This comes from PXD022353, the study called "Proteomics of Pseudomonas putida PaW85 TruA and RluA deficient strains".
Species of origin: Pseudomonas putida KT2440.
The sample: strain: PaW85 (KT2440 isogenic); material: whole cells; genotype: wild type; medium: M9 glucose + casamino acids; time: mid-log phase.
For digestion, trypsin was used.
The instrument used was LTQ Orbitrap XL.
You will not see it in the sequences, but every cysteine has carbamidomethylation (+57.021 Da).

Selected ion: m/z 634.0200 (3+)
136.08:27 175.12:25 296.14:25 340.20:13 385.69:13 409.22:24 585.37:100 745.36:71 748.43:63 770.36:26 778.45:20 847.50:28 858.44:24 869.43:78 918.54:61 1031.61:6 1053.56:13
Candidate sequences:
1. TDKPQAEVIAVYPNKVK (high, 90%)
Chemical formula: C86H142N22O26 | Explained intensity: 72% | Backbone bonds with an ion: 7 of 16 | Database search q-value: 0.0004 | Protein: Helicase HerA central domain-containing protein (PP_4448, Q88EL4) | Protein's organism: Pseudomonas putida | Precursor neutral mass: 1899.038 Da | Order not shown by the fragments: T1-K3, P4-E7, P13-K17
Identified fragments:
136.08 immonium Y
340.20 int. PNK
385.69 b7^2+
585.37 y5
748.43 y6
770.36 b7
778.45 y14^2+
847.50 y7
869.43 b8
918.54 y8
1053.56 b10